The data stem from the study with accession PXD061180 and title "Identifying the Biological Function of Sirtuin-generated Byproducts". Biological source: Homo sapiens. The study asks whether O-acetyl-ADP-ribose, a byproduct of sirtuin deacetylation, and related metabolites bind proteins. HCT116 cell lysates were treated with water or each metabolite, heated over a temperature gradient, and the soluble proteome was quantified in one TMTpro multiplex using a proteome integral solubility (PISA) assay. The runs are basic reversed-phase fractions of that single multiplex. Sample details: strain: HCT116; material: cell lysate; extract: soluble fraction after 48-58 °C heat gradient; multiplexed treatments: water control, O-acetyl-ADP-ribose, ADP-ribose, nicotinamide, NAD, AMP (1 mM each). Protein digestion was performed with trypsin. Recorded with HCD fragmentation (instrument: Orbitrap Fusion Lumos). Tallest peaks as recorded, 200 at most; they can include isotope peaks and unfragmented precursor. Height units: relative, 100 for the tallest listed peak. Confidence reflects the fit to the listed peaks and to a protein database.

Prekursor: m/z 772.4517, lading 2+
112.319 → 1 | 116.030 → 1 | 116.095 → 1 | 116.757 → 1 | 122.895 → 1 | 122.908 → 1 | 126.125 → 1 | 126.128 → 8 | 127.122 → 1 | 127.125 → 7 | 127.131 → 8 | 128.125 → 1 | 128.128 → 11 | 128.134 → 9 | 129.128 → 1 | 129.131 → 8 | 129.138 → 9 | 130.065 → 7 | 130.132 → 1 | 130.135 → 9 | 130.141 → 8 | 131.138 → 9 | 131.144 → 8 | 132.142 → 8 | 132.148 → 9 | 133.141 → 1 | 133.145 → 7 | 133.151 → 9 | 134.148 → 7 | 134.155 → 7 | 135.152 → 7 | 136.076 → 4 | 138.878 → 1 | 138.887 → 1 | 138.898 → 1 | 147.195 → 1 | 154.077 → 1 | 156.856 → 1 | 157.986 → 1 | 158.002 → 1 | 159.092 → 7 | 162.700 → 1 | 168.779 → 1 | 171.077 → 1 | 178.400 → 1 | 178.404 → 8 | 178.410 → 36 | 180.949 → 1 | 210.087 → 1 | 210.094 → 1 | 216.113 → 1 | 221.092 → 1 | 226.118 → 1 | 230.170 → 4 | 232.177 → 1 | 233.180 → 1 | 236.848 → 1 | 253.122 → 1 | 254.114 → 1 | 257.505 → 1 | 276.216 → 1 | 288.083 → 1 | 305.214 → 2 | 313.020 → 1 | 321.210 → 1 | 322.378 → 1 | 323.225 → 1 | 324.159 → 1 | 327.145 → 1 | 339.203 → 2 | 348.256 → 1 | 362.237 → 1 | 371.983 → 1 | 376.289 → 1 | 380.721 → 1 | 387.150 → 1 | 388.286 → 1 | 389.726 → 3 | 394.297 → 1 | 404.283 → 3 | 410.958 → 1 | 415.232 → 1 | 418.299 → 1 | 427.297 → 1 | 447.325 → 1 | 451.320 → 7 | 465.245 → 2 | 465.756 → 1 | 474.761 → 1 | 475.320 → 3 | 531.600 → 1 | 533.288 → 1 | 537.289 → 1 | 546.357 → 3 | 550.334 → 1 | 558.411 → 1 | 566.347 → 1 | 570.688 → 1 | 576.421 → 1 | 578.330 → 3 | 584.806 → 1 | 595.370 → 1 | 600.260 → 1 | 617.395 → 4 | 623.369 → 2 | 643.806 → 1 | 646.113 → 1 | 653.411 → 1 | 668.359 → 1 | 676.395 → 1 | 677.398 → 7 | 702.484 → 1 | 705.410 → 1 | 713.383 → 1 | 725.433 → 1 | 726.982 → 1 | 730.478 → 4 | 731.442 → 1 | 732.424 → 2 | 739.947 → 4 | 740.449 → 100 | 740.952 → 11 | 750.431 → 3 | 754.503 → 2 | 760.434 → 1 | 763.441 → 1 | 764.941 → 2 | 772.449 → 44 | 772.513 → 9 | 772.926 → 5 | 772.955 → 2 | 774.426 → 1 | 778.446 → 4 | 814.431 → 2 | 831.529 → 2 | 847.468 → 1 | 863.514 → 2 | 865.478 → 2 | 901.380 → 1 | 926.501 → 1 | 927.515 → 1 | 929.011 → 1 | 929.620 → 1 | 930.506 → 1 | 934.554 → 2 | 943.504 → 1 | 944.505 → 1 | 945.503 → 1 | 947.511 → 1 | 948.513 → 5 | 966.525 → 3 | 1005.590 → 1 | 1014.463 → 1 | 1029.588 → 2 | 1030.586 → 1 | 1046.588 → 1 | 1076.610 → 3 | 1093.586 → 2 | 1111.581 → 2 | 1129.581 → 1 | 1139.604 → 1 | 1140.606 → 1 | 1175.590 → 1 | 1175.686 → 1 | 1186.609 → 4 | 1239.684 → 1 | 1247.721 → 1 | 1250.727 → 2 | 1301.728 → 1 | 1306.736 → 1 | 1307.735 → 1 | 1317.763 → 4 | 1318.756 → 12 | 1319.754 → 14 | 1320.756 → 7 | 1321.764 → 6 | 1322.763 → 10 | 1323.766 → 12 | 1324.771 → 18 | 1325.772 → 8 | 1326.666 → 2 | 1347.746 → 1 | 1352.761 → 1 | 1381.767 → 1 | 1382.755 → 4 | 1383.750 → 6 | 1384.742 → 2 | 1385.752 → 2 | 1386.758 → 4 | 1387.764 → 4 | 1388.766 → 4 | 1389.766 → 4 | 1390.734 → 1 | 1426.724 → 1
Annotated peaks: y1 +K(tmtpro) 451.320, y2 +D 566.347, y3 +M(ox) 713.383, y4 +T 814.431, y5 +I 927.515, b1 +(tmtpro)-G 362.237, b2 +L 475.320, b3 +A 546.357, b4 +A 617.395, b5 +I 730.478, b6 +T 831.529, b8 +M(ox)D 1093.586, y4-64 750.431, y5-64 863.514, y6-64 934.554, y7-64 1005.590, b8-64 1029.588, a2 447.325, a5 702.484, intact tag 305.214, reporter ion 126.125, reporter ion 126.128, reporter ion 127.122, reporter ion 127.125, reporter ion 127.131, reporter ion 128.125, reporter ion 128.128, reporter ion 128.134, reporter ion 129.128, reporter ion 129.131, reporter ion 129.138, reporter ion 130.132, reporter ion 130.135, reporter ion 130.141, reporter ion 131.138, reporter ion 131.144, reporter ion 132.142, reporter ion 132.148, reporter ion 133.141, reporter ion 133.145, reporter ion 133.151, reporter ion 134.148, reporter ion 134.155, reporter ion 135.152, b8-64 isotope 1030.586
Suggested sequence: (tmtpro)-GLAAITM(ox)DK(tmtpro)
Certainty: 0.90
Calculated mass: 1542.8937 Da; Precursor error: -3.1 ppm; Intensity explained: 28%; Cleavages seen: 8 of 8; Protein: Intermembrane lipid transfer protein VPS13C (VPS13C, Q709C8); Location: 3488-3496; Species: Homo sapiens; Residues whose order the peaks leave open: none